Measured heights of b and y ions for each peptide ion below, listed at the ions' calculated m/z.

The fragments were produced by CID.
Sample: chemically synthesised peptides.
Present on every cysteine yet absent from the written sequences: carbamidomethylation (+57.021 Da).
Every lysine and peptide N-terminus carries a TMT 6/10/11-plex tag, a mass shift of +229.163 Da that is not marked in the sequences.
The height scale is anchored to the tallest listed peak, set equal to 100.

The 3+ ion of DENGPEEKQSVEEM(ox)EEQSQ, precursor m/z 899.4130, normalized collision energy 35
345.20:3 = b1
362.17:2 = y3
474.24:2 = b2
491.21:1 = y4
588.28:4 = b3
620.25:2 = y5
645.30:3 = b4
679.35:7 = b8++
742.36:1 = b5
743.38:24 = b9++
767.29:5 = y6
786.90:13 = b10++
836.43:100 = b11++
848.90:4 = y12++
871.40:9 = b6
900.95:1 = b12++
965.48:22 = b13++
977.94:1 = y14++
1000.44:3 = b7
1025.37:27 = y8
1026.47:12 = y15++
1038.99:19 = b14++
1054.98:6 = y16++
1103.51:24 = b15++
1112.00:1 = y17++
1124.44:3 = y9
1168.04:39 = b16++
1176.52:2 = y18++
1211.47:5 = y10
1232.07:56 = b17++
1275.58:23 = b18++
1339.53:2 = y11

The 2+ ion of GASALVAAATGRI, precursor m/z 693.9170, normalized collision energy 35
287.19:5 = b1
288.20:30 = y2
330.20:10 = y7++
345.22:5 = y3
358.23:10 = b2
436.27:5 = y9++
445.26:10 = b3
446.27:5 = y4
515.31:5 = y11++
516.30:19 = b4
517.31:6 = y5
550.82:3 = y12++
588.35:8 = y6
628.37:100 = b12++
629.38:41 = b5
659.38:20 = y7
728.45:27 = b6
758.45:18 = y8
799.49:23 = b7
870.52:23 = b8
871.54:25 = y9
941.56:11 = b9
942.57:15 = y10
1029.61:15 = y11
1042.61:5 = b10
1099.63:8 = b11
1100.64:13 = y12

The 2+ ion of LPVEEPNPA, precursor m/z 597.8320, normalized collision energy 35
187.11:32 = y2
301.15:2 = y3
343.25:11 = b1
398.20:60 = y4
527.25:9 = y5
539.38:24 = b3
656.29:7 = y6
668.42:14 = b4
797.46:90 = b5
852.41:10 = y8
894.51:2 = b6
1008.56:100 = b7

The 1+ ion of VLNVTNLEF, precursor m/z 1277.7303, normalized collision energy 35
442.32:8 = b2
556.37:25 = b3
655.43:29 = b4
756.48:20 = b5
870.52:47 = b6
949.50:2 = y8
983.61:73 = b7
1112.65:100 = b8

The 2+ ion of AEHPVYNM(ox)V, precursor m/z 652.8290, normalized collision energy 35
265.12:10 = y2
301.21:2 = b1
332.68:2 = b4++
379.16:13 = y3
382.22:10 = b5++
430.25:18 = b2
463.75:11 = b6++
502.73:1 = y8++
520.77:67 = b7++
542.23:30 = y4
567.31:88 = b3
594.29:100 = b8++
641.30:2 = y5
664.36:3 = b4
738.35:56 = y6
763.43:84 = b5
875.41:4 = y7
926.49:38 = b6
1040.54:10 = b7

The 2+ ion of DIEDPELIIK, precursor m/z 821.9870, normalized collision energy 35
345.20:7 = b1
376.28:11 = y1
458.28:4 = b2
489.36:11 = y2
587.32:11 = b3
602.44:7 = y3
702.35:100 = b4
715.53:7 = y4
928.45:6 = b6
941.62:89 = y6
1041.53:6 = b7
1056.65:6 = y7
1154.61:8 = b8
1185.69:4 = y8
1267.70:6 = b9
1298.78:3 = y9

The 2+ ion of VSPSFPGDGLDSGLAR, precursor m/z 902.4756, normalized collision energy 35
329.24:14 = b1
416.26:22 = y4
503.29:67 = y5
529.27:1 = y11++
600.36:10 = b4
602.80:2 = y12++
618.32:3 = y6
731.40:1 = y7
738.36:2 = y15++
747.42:29 = b5
788.43:100 = y8
844.48:1 = b6
960.47:3 = y10
1016.53:74 = b8
1057.53:33 = y11
1073.55:2 = b9
1186.63:3 = b10
1204.60:5 = y12
1291.63:5 = y13
1301.66:37 = b11
1388.68:26 = y14
1445.71:2 = b13
1475.71:19 = y15
1558.80:1 = b14
1629.83:3 = b15

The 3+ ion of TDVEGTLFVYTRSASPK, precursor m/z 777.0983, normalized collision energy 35
316.20:1 = y4++
331.22:7 = b1
376.28:15 = y1
437.77:1 = y6++
446.24:49 = b2
473.33:43 = y2
488.29:2 = y7++
545.31:10 = b3
560.36:16 = y3
569.82:3 = y8++
619.36:5 = y9++
631.40:12 = y4
674.36:21 = b4
692.89:9 = y10++
718.43:27 = y5
731.38:7 = b5
749.43:9 = y11++
799.96:6 = y12++
806.43:16 = b12++
828.47:49 = y13++
832.42:13 = b6
849.95:5 = b13++
874.53:3 = y6
885.47:9 = b14++
892.99:28 = y14++
928.98:9 = b15++
942.53:100 = y15++
945.51:19 = b7
975.58:3 = y7
977.51:6 = b16++
1000.04:30 = y16++
1092.58:17 = b8
1138.64:6 = y8
1191.65:14 = b9
1237.71:3 = y9
1354.71:2 = b10
1384.78:3 = y10
1497.86:2 = y11
1856.96:1 = b15

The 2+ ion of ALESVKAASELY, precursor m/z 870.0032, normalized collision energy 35
301.21:4 = b1
414.29:4 = b2
543.33:20 = b3
579.37:15 = b7++
614.89:21 = b8++
630.37:4 = b4
658.40:17 = b9++
722.92:100 = b10++
729.43:5 = b5
779.47:81 = b11++
1010.57:8 = y7
1086.69:3 = b6
1109.64:3 = y8
1157.73:2 = b7
1196.67:10 = y9
1228.77:2 = b8
1325.71:5 = y10
1438.80:5 = y11

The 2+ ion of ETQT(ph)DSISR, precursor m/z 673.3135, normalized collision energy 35
231.64:2 = y4++
262.15:8 = y2
289.15:2 = y5++
359.21:16 = b1
375.24:7 = y3
443.69:17 = y7++
460.26:11 = b2
462.27:100 = y4
577.29:61 = y5
588.32:16 = b3
758.31:2 = y6
769.33:4 = b4
884.36:41 = b5
886.37:3 = y7
971.39:5 = b6
987.41:8 = y8
1084.48:3 = b7
1171.51:3 = b8